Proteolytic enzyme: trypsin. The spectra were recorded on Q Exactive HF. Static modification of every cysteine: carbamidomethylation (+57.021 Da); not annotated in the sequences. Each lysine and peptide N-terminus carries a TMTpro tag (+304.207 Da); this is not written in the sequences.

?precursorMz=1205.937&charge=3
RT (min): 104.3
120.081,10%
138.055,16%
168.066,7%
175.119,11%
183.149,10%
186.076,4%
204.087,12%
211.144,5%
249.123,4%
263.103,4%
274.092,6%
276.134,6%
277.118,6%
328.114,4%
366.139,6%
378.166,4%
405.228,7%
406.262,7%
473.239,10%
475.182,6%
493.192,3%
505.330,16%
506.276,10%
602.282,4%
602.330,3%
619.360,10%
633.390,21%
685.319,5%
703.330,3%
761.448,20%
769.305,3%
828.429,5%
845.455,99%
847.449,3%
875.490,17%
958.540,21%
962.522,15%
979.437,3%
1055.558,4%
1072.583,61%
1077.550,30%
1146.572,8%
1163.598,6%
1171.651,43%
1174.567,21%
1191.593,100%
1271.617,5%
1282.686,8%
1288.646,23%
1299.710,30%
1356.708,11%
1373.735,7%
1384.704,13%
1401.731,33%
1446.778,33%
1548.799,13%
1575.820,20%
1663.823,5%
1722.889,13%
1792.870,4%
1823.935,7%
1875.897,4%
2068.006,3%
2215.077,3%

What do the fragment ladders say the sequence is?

The precursor appears at m/z 1205.937 with charge 3+; its neutral mass is 3614.789 Da.

From the C-terminus, the y series, with water plus one proton (19.018) as its origin:
y1 175.119: +156.101 = R
y3 405.228: +230.109 = maybe E + T, or M + V; order not shown
y4 506.276: +101.048 = T
y5 619.360: +113.084 = L/I
y7 845.455: +226.095 = maybe E + P; order not shown
y8 958.540: +113.085 = L/I
y9 1072.583: +114.043 = N
y10 1171.651: +99.068 = V
y11 1299.710: +128.059 = Q
y12 1446.778: +147.068 = F
y13 1575.820: +129.042 = E
y14 1722.889: +147.069 = F
y15 1823.935: +101.046 = T
y17 2068.006: +244.071 = maybe D + E, or M(+15.99) + P; order not shown
y18 2215.077: +147.071 = F
The last y ion falls 1400.72 short of MH+, which corresponds to a stretch that the mass alone does not identify

b ions in order from the N-terminus, measured from a proton (1.007):
b1 406.262: +405.255 = T with the terminal +304.21
b2 505.330: +99.068 = V
b3 633.390: +128.060 = Q
b4 761.448: +128.058 = Q
b5 875.490: +114.042 = N
b6 962.522: +87.032 = S
b7 1077.550: +115.028 = D
b8 1191.593: +114.043 = N
b9 1288.646: +97.053 = P
b10 1401.731: +113.085 = L/I
b11 1548.799: +147.068 = F
b12 1663.823: +115.024 = D
b13 1792.870: +129.047 = E

Sequence with mass gaps: TVQQNSDNPLFDETFEFQVNL<gap 226.095>LT<gap 230.109>R. L = Leu or Ile.

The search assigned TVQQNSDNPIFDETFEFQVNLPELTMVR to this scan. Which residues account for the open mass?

PE weighs 226.095, for the gap of 226.095.
MV weighs 230.109, for the gap of 230.109.
Peptide mass: 3614.789 Da (calculated).

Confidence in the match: 99%
What each peak is: immonium F 120.081, y1 175.119, internal PI-CO 183.149, internal PI 211.144, internal TF 249.123, internal FD 263.103, internal FQ 276.134, internal FE 277.118, internal ETF 378.166, y3 405.228, b1 406.262, internal PIFD 473.239, internal FDET 493.192, b2 505.330, y4 506.276, internal PIFDE 602.282, y5-NH3 602.330, y5 619.360, b3 633.390, internal PIFDET 703.330, b4 761.448, y7-NH3 828.429, y7 845.455, b5 875.490, y8 958.540, b6 962.522, y9-NH3 1055.558, y9 1072.583, b7 1077.550, a8 1163.598, y10 1171.651, b8-NH3 1174.567, b8 1191.593, b9-NH3 1271.617, y11-NH3 1282.686, b9 1288.646, y11 1299.710, a10 1373.735, b10-NH3 1384.704, b10 1401.731, y12 1446.778, b11 1548.799, y13 1575.820, b12 1663.823, y14 1722.889, b13 1792.870, y15 1823.935, b14-H2O 1875.897, y17 2068.006, y18 2215.077